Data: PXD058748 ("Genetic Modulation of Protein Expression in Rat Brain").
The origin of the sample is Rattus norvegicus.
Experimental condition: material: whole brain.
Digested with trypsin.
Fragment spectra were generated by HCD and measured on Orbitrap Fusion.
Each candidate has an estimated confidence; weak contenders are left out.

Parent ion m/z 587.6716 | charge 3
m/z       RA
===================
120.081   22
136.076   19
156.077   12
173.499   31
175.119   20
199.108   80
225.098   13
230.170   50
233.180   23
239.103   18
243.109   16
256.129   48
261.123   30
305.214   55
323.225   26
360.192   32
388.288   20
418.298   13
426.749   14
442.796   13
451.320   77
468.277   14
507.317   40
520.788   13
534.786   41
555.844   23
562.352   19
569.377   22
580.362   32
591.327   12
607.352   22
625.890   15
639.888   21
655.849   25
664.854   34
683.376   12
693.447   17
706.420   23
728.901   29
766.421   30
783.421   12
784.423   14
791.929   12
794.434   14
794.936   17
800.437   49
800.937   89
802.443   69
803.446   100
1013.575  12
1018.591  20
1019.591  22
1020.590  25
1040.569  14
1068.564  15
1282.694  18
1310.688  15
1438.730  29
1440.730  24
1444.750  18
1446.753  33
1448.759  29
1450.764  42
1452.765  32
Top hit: [+304.2071]-YRVESELEK[+304.2071]
Chance of being right: 99%
Modifications: a TMTpro tag on the N-terminus and a TMTpro tag on K9
Monoisotopic mass: 1759.9965 Da
Bond coverage: 5 of 8
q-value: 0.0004
Source protein: IQ motif and Sec7 domain ArfGEF 2 (Iqsec2, A0A8I6GKX8)
Position in protein: 1089-1097
Species: Rattus norvegicus
Neutral mass: 1759.993 Da
Fragment matches:
136.076 → immonium Y
305.214 → intact tag
426.749 → b(4)++
451.320 → y(1)
468.277 → b(1)
534.786 → b(6)++
562.352 → y(2)-H2O
580.362 → y(2)
591.327 → b(7)++
607.352 → b(2)-NH3
655.849 → b(8)++
693.447 → y(3)
706.420 → b(3)-NH3
1040.569 → a(6)
1068.564 → b(6)
1282.694 → a(8)
1310.688 → b(8)